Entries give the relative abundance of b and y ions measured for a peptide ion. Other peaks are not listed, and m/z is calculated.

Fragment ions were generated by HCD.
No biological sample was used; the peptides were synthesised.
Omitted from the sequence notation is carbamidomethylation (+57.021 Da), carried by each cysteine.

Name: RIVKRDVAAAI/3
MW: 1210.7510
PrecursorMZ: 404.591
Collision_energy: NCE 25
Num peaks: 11
132.102 201 y1
203.139 64 y2
270.192 1 b2
274.176 1 y3
327.232 3 b5^2
369.261 2 b3
384.746 24 b6^2
434.280 9 b7^2
469.798 63 b8^2
505.317 450 b9^2
540.835 999 b10^2

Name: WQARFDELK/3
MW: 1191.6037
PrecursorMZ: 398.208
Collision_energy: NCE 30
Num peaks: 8
147.113 999 y1
260.197 636 y2
389.239 58 y3
439.740 286 y7^2
503.769 627 y8^2
504.266 399 y4
804.379 62 b6
933.421 57 b7

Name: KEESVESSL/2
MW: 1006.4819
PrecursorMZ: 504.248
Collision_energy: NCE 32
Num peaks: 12
132.102 999 y1
219.134 874 y2
258.145 131 b2
306.166 116 y3
351.669 46 b6^2
387.187 160 b3
435.209 36 y4
474.219 225 b4
573.288 708 b5
702.330 549 b6
789.362 318 b7
876.395 321 b8

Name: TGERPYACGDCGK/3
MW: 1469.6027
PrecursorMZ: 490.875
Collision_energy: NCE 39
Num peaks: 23
147.113 234 y1
159.076 266 b2
204.134 515 y2
222.614 51 b4^2
271.140 113 b5^2
288.119 28 b3
348.626 52 y6^2
352.672 29 b6^2
364.165 999 y3
388.190 67 b7^2
444.220 241 b4
479.192 205 y4
536.213 693 y5
541.273 48 b5
592.253 97 y10^2
656.774 131 y11^2
685.285 575 y12^2
696.244 443 y6
704.336 261 b6
767.281 201 y7
775.373 262 b7
930.344 34 y8
1027.397 138 y9

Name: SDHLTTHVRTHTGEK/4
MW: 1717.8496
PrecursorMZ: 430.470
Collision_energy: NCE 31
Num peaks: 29
147.113 563 y1
203.066 226 b2
217.616 72 y4^2
276.155 80 y2
333.177 269 y3
340.125 518 b3
355.525 283 y9^3
389.207 130 y10^3
396.685 107 b7^2
414.720 157 y7^2
422.890 283 y11^3
429.218 196 b11^3
434.225 313 y4
453.209 192 b4
460.585 285 y12^3
462.901 109 b12^3
464.254 876 y8^2
481.908 230 b13^3
506.271 999 y13^3
524.270 154 b9^2
524.922 481 b14^3
532.783 630 y9^2
544.613 199 y14^3
554.257 146 b5
583.307 249 y10^2
633.831 450 y11^2
643.323 92 b11^2
690.373 180 y12^2
927.501 83 y8

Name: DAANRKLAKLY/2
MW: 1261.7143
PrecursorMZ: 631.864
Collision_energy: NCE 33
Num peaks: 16
182.081 351 y1
187.071 149 b2
295.165 172 y2
385.219 50 b7^2
420.738 67 b8^2
423.260 111 y3
484.785 909 b9^2
494.297 69 y4
528.253 62 b5
541.327 999 b10^2
574.351 179 y10^2
656.347 98 b6
769.432 229 b7
840.469 427 b8
968.564 345 b9
1076.657 39 y9

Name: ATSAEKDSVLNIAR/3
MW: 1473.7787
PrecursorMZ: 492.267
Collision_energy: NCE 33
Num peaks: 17
173.092 281 b2
175.119 398 y1
246.156 249 y2
359.240 306 y3
473.283 999 y4
508.298 215 y9^2
572.820 61 y10^2
586.367 935 y5
608.338 212 y11^2
651.854 656 y12^2
685.436 63 y6
702.378 75 y13^2
772.468 215 y7
790.358 206 b8
887.495 505 y8
889.426 181 b9
1015.589 67 y9